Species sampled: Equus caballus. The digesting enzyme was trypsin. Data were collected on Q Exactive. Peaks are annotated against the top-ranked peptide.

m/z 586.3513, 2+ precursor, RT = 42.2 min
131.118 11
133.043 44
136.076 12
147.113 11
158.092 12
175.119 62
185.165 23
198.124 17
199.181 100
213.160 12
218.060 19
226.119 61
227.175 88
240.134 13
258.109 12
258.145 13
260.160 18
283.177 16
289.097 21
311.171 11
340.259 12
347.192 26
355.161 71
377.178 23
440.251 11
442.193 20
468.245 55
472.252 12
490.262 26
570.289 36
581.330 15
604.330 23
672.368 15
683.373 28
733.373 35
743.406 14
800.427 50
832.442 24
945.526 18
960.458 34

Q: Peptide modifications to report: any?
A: No, none to report.

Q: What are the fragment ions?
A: y(1)+ +K at 147.113 | y(3)+ +AE at 347.192 | y(6)+ +GSI at 604.330 | y(7)+ +E at 733.373 | y(8)+ +V at 832.442 | y(9)+ +L at 945.526 | b(2)+ +LL at 227.175 | b(3)+ +L at 340.259 | y(2)-H2O+ at 258.145 | a(2)+ at 199.181

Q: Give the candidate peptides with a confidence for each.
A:
1. LLLVEGSIAEK | near certain, 99%

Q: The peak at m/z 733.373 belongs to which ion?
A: m/z 733.373: y(7)+, the last 7 residues (EGSIAEK), charge 1+.

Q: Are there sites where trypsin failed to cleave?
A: None present.